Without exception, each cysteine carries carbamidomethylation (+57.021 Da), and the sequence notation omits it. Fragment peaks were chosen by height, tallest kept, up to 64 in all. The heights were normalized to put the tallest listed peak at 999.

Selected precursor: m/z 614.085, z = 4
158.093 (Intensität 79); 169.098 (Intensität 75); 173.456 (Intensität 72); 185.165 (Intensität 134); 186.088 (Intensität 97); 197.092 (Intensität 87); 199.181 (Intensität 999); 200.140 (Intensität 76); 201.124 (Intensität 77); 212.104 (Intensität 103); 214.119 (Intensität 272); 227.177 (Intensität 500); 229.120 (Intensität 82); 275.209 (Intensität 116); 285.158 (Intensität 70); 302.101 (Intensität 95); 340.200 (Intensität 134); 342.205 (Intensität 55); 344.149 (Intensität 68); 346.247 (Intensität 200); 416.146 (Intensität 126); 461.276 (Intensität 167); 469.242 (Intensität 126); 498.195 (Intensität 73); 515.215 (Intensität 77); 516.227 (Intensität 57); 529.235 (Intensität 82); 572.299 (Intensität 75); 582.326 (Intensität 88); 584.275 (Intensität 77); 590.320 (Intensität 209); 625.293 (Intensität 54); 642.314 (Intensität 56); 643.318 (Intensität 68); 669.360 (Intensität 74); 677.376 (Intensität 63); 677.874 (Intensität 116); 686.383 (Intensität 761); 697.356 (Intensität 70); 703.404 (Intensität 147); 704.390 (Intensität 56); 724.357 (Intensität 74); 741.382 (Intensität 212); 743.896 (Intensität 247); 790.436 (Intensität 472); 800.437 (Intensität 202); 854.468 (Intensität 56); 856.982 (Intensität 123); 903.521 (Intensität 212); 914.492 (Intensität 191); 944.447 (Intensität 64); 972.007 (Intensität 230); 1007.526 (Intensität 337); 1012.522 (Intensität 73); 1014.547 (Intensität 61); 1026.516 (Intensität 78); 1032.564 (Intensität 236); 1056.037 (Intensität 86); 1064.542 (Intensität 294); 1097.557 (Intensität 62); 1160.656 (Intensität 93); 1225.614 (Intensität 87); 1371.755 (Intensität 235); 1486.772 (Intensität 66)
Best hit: IIVNADDLLDPNKEISLEDAKK (99%)
Mods: none
Elemental formula: C107H181N27O38
Calculated monoisotopic mass: 2452.3061 Da
From protein: Transcription termination/antitermination protein NusA (nusA, D5RDJ3)
Interpreted peaks: [(275.21, "y2"), (346.25, "y3"), (461.28, "y4"), (590.32, "y5"), (703.40, "y6"), (790.44, "y7"), (903.52, "y8"), (1032.56, "y9"), (1160.66, "y10"), (1371.76, "y12"), (686.38, "y12 2+"), (1486.77, "y13"), (743.90, "y13 2+"), (800.44, "y14 2+"), (856.98, "y15 2+"), (914.49, "y16 2+"), (972.01, "y17 2+"), (1007.53, "y18 2+"), (1064.54, "y19 2+"), (227.18, "b2"), (741.38, "b7"), (854.47, "b8"), (1014.55, "y9-H2O"), (677.38, "y12-H2O 2+"), (677.87, "y12-NH3 2+"), (1056.04, "y19-NH3 2+"), (724.36, "b7-NH3"), (199.18, "a2"), (158.09, "int NA-CO"), (186.09, "int NA"), (200.14, "int AK"), (201.12, "int IS"), (212.10, "int PN"), (214.12, "int VN"), (229.12, "int DL"), (285.16, "int VNA"), (302.10, "int ADD"), (340.20, "int PNK"), (342.21, "int DLL"), (344.15, "int DDL"), (416.15, "int NADD"), (469.24, "int PNKE"), (582.33, "int PNKEI"), (669.36, "int PNKEIS")]

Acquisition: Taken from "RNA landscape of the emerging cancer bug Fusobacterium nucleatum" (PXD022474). The origin of the sample is Fusobacterium nucleatum subsp. nucleatum ATCC 23726. Protease for the digest: trypsin. Tandem mass spectra were obtained on Orbitrap Fusion by means of HCD fragmentation.